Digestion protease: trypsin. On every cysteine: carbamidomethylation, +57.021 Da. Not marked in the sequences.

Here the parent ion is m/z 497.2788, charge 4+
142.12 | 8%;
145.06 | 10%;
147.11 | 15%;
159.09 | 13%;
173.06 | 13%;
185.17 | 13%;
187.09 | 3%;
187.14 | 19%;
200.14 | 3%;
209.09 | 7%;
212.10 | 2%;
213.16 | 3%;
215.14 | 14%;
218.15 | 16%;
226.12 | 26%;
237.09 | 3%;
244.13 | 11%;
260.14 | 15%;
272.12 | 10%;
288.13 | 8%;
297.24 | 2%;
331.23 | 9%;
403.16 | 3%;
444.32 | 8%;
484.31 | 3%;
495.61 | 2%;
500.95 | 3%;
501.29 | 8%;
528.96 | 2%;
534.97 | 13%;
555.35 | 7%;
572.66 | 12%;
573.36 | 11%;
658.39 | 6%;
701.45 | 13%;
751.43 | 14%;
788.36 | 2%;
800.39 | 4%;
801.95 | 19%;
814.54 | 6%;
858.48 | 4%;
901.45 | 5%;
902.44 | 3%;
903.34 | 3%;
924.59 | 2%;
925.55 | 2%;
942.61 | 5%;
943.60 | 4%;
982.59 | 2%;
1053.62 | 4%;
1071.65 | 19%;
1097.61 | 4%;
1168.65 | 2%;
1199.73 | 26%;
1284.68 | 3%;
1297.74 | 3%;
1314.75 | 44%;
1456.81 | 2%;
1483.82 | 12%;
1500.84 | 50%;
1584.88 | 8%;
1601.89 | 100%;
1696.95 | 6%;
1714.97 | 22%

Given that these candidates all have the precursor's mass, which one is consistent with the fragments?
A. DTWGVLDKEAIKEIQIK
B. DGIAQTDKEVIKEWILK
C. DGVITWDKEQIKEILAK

It is C, DGVITWDKEQIKEILAK. Ion types: b and y; matched: 6 for A, 5 for B and 17 for C.

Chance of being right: 99%
Peak identities:
145.06 → a2
147.11 → y1
159.09 → Imm-W
173.06 → b2
185.17 → internal-VI-CO
187.14 → internal-IT-CO
200.14 → y2-H2O
213.16 → internal-VI
215.14 → internal-IT
218.15 → y2
244.13 → a3
260.14 → internal-TW-CO
272.12 → b3
288.13 → internal-TW
331.23 → y3
403.16 → internal-TWD
444.32 → y4
484.31 → internal-IKEI
500.95 → y12³⁺
555.35 → y5-H2O
573.36 → y5
701.45 → y6
814.54 → y7
924.59 → y8-H2O
942.61 → y8
1053.62 → y9-H2O
1071.65 → y9
1199.73 → y10
1297.74 → y11-NH3
1314.75 → y11
1483.82 → y12-NH3
1500.84 → y12
1601.89 → y13
1696.95 → y14-H2O
1714.97 → y14